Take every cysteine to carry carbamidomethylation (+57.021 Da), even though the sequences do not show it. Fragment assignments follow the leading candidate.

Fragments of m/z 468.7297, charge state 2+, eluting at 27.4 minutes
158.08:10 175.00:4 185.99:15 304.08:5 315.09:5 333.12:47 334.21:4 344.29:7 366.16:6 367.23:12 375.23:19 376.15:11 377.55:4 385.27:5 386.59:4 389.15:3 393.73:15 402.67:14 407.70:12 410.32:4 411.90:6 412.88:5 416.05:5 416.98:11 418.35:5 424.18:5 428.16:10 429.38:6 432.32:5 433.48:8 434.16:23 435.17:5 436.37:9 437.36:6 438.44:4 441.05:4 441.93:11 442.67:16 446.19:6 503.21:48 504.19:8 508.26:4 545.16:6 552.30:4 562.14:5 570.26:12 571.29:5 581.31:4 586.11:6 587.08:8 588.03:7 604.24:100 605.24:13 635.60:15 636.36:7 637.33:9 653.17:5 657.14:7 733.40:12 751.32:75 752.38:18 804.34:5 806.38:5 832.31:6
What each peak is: 175.00 is y1 +R, 304.08 is y2 +E, 375.23 is y3 +A, 446.19 is y4 +A, 503.21 is y5 +G, 604.24 is y6 +T, 751.32 is y7 +F, 185.99 is b2 +NA, 333.12 is b3 +F, 434.16 is b4 +T, 562.14 is b6 +GA, 428.16 is y4-H2O, 733.40 is y7-H2O, 367.23 is y7-H2O^2, 804.34 is y8-H2O, 402.67 is y8-H2O^2, 315.09 is b3-H2O, 545.16 is b6-NH3, 158.08 is a2 or y1-NH3, 435.17 is b4+i, 504.19 is y5+i, 605.24 is y6+i, 752.38 is y7+i
Best hit: NAFTGAAER (secure, 99%)
Modifications: none
Formula: C39H61N13O14
Monoisotopic mass: 935.4461 Da
Mass error: -1.3 ppm
Matched intensity: 62%
Bond coverage: 7 of 8
Neutral mass: 935.445 Da

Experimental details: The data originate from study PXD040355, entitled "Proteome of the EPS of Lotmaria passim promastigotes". Sample details: organism: Lotmaria passim; material: extracellular polymeric substances with extracellular vesicles from promastigotes; time: late-log phase; extract: 100,000 x g ultracentrifugation pellet, in-gel trypsin digest. The peptides come from proteins digested with trypsin. The fragmentation method was CID, and the measurements were made on LTQ Orbitrap Velos. Fragment m/z values are accurate only to about 0.5.